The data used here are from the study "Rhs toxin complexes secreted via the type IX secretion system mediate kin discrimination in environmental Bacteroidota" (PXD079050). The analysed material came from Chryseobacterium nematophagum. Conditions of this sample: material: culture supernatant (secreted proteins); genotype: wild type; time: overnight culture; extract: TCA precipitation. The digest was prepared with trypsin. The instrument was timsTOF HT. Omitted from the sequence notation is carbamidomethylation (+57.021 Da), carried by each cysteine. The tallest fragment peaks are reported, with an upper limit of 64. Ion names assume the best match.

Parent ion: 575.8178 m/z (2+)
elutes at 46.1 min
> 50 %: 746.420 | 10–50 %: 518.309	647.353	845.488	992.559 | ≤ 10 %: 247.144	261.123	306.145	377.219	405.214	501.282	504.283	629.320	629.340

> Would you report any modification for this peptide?
No modification to report.

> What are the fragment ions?
ion	m/z
y4	518.309
y5	647.353
y6	746.420
y7	845.488
y8	992.559
b3	306.145
b4	405.214
b5	504.283
y4-17	501.282
y5-18	629.340
a4	377.219
FV internal	247.144

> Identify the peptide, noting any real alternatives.
SAFVVEPFVR (confidence 99%)

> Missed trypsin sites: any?
None.

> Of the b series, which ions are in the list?
b3, b4 and b5.

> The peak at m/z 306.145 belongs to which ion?
The peak at m/z 306.145 comes from b3, that is, the first 3 residues (SAF), charge 1+.

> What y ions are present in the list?
y4, y5, y6, y7 and y8.